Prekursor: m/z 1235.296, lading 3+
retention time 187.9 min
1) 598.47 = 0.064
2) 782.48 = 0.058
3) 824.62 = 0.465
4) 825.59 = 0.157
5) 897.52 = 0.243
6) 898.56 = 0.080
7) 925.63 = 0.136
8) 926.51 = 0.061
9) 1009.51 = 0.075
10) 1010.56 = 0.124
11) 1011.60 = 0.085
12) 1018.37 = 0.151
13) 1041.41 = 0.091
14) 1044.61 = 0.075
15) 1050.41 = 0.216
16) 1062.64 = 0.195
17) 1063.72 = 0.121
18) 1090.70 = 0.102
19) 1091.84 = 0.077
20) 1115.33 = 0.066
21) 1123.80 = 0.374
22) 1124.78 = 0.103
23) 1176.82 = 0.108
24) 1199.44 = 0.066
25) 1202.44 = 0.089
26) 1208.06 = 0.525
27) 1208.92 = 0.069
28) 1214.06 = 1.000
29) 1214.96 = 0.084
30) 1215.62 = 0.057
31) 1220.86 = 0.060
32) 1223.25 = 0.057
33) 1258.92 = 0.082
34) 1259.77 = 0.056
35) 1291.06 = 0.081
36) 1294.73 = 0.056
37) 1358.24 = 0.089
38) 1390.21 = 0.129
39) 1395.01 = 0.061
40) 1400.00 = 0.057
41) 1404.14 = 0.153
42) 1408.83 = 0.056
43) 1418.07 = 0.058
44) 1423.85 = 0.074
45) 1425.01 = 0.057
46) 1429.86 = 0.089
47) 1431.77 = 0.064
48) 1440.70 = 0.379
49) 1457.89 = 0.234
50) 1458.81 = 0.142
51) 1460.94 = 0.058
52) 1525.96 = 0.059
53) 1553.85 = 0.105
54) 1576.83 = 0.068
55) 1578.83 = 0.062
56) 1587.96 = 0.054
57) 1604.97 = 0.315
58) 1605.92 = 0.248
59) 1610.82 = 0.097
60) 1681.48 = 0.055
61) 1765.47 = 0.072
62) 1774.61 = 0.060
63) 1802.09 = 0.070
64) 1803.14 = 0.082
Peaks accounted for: y5 = 598.47 | y7 = 824.62 | y8 = 925.63 | y9 = 1062.64 | y12 = 1423.85 | y18++ = 1050.41 | y22++ = 1291.06 | y24++ = 1404.14 | y28++ = 1681.48 | b4 = 782.48 | b5 = 897.52 | b6 = 1010.56 | b7 = 1123.80 | b9 = 1294.73 | b10 = 1457.89 | b11 = 1604.97 | b16++ = 1090.70 | b21++ = 1390.21 | b22++ = 1440.70 | b24++ = 1553.85 | b25++ = 1610.82 | b28++ = 1765.47 | y9-H2O = 1044.61 | b11-NH3 = 1587.96 | b22-H2O++ = 1431.77 | a10 = 1429.86 | y7 isotope = 825.59 | b5 isotope = 898.56 | y8 isotope = 926.51 | b6 isotope = 1011.60 | y9 isotope = 1063.72 | b7 isotope = 1124.78 | y12 isotope = 1425.01 | b10 isotope = 1458.81 | b11 isotope = 1605.92
Leading candidate: (+229.16)-LYEFDLINGYFPTVN(+0.98)YTTM(+15.99)IHTPENPVIR - 0.40 or (+229.16)-LYEFDLIN(+0.98)GYFPTVNYTTM(+15.99)IHTPENPVIR - 0.35
Neutral mass: 3702.866 Da

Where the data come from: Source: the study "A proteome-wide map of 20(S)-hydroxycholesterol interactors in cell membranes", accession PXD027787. The analysed material came from Mus musculus. Recorded for this sample: strain: NIH3T3; material: cell lysate; extract: biotinylated 20(S)-hydroxycholesterol probe pulldown; method: TMT10plex labelling, real-time search. The proteins were cleaved with trypsin. The peptide ions were fragmented by CID. Fragments were measured at unit resolution, so match them within 0.5 m/z.